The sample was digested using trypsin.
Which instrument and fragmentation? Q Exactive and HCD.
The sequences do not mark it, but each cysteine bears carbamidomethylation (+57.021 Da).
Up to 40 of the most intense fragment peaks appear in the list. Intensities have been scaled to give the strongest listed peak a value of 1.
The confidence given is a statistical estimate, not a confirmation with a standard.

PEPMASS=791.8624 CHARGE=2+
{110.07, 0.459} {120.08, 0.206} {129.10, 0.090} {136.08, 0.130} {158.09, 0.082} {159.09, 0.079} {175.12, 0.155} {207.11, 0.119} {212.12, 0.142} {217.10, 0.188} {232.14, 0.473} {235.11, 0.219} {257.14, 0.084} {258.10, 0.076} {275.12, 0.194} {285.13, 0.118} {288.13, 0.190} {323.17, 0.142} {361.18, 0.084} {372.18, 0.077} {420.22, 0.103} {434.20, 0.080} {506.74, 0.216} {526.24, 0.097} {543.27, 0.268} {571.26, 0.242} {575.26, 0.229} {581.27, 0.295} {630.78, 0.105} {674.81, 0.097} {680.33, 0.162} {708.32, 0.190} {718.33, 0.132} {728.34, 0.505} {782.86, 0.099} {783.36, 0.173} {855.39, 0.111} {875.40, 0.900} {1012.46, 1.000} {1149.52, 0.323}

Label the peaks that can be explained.
y1 (175.12), y2 (232.14), y3 (361.18), y5 (581.27), y6 (728.34), y7 (875.40), y8 (1012.46), y8++ (506.74), y9 (1149.52), y9++ (575.26), y11++ (674.81), y12++ (718.33), b2 (235.11), b4 (434.20), b5 (571.26), b6 (708.32), b7 (855.39), y1-NH3 (158.09), y10-NH3++ (630.78), b2-H2O (217.10), b3-H2O (288.13), a2 (207.11), a5 (543.27), a6 (680.33), p-H2O++ (782.86), p-NH3++ (783.36), internal HF-CO (257.14), internal HH (275.12), internal HF (285.13), immonium H (110.07), immonium F (120.08), immonium Y (136.08)

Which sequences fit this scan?
FSAQHHFFGYEGR - secure

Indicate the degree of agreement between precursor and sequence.
Compared with the calculated m/z (791.8629), the error amounts to -0.7 ppm.